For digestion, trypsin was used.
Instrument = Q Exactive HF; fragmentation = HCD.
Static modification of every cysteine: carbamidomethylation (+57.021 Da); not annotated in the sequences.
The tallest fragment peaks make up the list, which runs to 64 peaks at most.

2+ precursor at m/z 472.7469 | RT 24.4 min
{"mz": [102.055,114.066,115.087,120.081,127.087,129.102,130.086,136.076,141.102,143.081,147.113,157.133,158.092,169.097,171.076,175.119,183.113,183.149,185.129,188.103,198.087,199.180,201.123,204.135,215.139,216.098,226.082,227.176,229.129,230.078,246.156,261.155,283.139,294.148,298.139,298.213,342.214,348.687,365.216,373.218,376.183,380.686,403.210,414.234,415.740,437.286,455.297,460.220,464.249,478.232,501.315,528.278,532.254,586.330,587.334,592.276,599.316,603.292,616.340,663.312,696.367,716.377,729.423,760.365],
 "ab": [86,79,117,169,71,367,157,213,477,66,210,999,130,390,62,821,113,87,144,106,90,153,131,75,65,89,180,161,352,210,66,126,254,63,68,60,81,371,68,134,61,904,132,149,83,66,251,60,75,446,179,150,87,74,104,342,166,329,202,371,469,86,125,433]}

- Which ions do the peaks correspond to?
  147.113 y1 +K | 294.148 y2 +M(+15.99) | 478.232 y4 +PS | 592.276 y5 +N | 663.312 y6 +A | 760.365 y7 +P | 380.686 y7 2+ | 185.129 b2 +AI | 129.102 y1-H2O | 130.086 y1-NH3 | 414.234 y4-CH4SO | 460.220 y4-H2O | 528.278 y5-CH4SO | 599.316 y6-CH4SO | 696.367 y7-CH4SO | 348.687 y7-CH4SO 2+ | 157.133 a2 | 283.139 internal PAN

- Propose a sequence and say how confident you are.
  AIPANPSM(+15.99)K (prob. 99%)
Likely also present: DNIAEPMR, 2+, precursor 473.23. Ions: 175.119 y1 | 230.078 b2 | 403.210 y3 | 532.254 y4 | 603.292 y5 | 716.377 y6